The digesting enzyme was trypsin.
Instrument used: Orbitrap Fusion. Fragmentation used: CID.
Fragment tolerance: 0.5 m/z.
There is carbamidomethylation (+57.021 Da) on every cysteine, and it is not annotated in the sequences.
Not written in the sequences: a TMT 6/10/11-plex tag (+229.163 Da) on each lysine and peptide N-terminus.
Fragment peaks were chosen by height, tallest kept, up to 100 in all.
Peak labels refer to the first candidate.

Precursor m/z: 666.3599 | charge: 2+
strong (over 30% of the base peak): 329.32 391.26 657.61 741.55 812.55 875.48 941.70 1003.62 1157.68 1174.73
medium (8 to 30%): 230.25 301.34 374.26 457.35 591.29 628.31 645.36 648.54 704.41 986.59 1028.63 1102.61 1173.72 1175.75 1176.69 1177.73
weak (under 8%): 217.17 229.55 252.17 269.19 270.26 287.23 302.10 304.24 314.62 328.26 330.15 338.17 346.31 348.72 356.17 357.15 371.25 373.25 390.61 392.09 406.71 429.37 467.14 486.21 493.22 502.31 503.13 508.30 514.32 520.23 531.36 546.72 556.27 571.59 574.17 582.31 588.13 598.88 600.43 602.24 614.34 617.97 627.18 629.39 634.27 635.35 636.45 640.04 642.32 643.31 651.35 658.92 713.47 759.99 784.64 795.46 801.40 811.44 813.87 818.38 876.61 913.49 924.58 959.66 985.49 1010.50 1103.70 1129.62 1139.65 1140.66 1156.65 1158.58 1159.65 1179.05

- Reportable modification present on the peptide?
  None.

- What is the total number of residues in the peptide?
  Number of residues: 10.

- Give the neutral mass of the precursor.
  1330.705 Da, calculated as (m/z − 1.00728) × 2.

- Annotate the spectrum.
  y2 304.24, y3 391.26, y4 520.23, y5 591.29, y6 704.41, y7 818.38, y8 875.48, y9 1003.62, b1 329.32, b2 457.35, b3 514.32, b4 628.31, b5 741.55, b6 812.55, b7 941.70, b8 1028.63, b9 1157.68, y3-H2O 373.25, y3-NH3 374.26, y7-NH3 801.40, y9-H2O 985.49, y9-NH3 986.59, b7-NH3 924.58, b9-H2O 1139.65, a1 301.34, a2 429.37, a4 600.43, a5 713.47, parent-H2O²⁺ 657.61, y3 iso1 392.09, b4 iso1 629.39, y8 iso1 876.61, b9 iso1 1158.58

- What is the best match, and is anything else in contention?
  VQGNLAESER
P(correct): 99%

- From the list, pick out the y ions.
  y2, y3, y4, y5, y6, y7, y8 and y9.

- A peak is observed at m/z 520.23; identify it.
  The peak at m/z 520.23 is assigned to y4, which represents the last 4 residues (ESER), charge 1+.

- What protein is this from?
  Tetratricopeptide repeat protein (PAPYR_4549, A0ABQ8UJU3), residues 137 to 146.

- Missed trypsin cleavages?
  None present.